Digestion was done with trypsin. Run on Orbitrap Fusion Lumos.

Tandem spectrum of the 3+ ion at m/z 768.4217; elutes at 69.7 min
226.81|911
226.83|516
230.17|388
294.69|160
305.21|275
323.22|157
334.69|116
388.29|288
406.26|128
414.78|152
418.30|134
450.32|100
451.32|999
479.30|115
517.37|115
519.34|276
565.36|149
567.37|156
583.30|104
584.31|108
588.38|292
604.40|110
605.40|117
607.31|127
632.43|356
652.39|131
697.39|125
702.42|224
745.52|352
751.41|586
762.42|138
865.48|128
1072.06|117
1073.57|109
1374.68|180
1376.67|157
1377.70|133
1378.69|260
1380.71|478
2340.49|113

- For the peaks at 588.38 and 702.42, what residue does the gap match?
  The two peaks differ by 114.04; this matches asparagine (N), residue mass 114.04.

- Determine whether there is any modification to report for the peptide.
  Yes, as follows: a TMTpro tag on the N-terminus and a TMTpro tag on K14.

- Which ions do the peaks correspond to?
  451.32 y1 | 588.38 y2 | 294.69 y2++ | 702.42 y3 | 865.48 y4 | 607.31 y7++ | 406.26 b1 | 519.34 b2 | 632.43 b3 | 745.52 b4 | 762.42 precursor-H2O+++ | 305.21 whole tag

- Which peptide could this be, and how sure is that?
  [TMTpro]-TIILTEDSNFYNHK[TMTpro]
Estimated confidence: near certain, 99%

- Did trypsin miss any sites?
  The peptide contains none.

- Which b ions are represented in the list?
  b1, b2, b3 and b4.

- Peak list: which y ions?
  y1, y2, y3, y4 and y7.